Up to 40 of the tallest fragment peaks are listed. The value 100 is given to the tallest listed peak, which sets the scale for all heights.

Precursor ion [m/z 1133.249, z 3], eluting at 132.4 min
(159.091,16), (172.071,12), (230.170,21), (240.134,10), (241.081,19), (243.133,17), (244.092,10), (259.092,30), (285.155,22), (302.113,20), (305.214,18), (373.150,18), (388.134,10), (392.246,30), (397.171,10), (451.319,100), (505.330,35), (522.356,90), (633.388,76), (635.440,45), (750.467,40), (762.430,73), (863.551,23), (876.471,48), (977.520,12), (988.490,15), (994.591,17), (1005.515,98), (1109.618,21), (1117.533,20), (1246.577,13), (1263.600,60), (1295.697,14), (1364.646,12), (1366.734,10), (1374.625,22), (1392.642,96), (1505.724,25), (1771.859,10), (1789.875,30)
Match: (+304.21)-SLQENEEEEIGNLELAWDMLDLAK(+304.21) 0.99
Molecular formula: C136[13C]14H239N31[15N]4O51S
Theoretical neutral mass: 3396.7256 Da
Share of listed intensity explained: 97%
Organism: Mus musculus
Peak identities:
ion	m/z
y1	451.32
b6	1005.52
b9	1392.64
y2	522.36
b3	633.39
b4	762.43
b8	1263.60
b5	876.47
y3	635.44
y4	750.47
b2	505.33
b13	1789.88
int(EE)	259.09
b1	392.25
b10	1505.72
y5	863.55
int(IGN)	285.16
b9-H2O	1374.63
y7	1109.62
b7-NH3	1117.53
int(WD)	302.11
int(EE-H2O)	241.08
intact tag	305.21
int(AWD)	373.15
int(EI)	243.13
y6	994.59
Imm-W	159.09
b6-NH3	988.49
y8	1295.70
b8-NH3	1246.58
a9	1364.65
a6	977.52
int(GN)	172.07
int(EEE)	388.13
b13-H2O	1771.86
int(EN)	244.09
y9	1366.73

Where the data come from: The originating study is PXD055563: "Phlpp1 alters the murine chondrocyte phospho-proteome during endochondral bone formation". Biological source: Mus musculus. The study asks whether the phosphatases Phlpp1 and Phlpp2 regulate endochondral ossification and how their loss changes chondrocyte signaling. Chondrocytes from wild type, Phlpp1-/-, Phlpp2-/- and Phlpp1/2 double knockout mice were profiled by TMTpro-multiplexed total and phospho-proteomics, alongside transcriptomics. Sample details: material: chondrocytes; extract: total protein (unenriched); fraction: 09. Peptides were generated by digestion with trypsin. The mass spectrometer was Orbitrap Fusion Lumos.